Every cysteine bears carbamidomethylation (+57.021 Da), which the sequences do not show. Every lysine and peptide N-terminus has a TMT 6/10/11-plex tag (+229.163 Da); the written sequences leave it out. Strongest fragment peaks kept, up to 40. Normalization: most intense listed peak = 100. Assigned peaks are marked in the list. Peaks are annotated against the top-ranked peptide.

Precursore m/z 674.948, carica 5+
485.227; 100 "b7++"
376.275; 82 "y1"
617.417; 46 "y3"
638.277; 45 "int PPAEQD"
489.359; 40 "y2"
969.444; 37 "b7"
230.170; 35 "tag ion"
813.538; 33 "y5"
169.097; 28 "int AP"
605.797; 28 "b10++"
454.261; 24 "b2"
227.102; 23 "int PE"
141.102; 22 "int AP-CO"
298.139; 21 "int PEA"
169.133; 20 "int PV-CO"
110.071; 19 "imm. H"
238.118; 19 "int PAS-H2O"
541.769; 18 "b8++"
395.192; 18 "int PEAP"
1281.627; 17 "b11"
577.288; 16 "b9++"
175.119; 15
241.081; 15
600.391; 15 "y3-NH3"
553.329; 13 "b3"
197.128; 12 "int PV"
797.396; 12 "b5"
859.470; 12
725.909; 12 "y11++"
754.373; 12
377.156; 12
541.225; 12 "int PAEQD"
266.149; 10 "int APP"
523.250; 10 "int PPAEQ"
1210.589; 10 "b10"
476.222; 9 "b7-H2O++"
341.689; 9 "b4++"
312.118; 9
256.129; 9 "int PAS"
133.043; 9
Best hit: SHVEDGDIAGAPASSPEAPPAEQDPVQLK (0.99)
Theoretical neutral mass: 3369.7094 Da | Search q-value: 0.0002 | Protein: Ribosome-binding protein 1 (RRBP1, Q9P2E9) | Organism: Homo sapiens | Observed mass: 3369.704 Da | Stretches of unproven order: S1-H2, G6-D7, P12-A18, P19-D24, P25-V26

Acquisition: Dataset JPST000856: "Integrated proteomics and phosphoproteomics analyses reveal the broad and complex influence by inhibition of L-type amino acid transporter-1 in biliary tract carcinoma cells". This sample is of Homo sapiens origin. Experimental condition: strain: KKU-213; material: biliary tract cancer cells; extract: whole proteome. Proteolytic enzyme: trypsin. Data acquired on Q Exactive.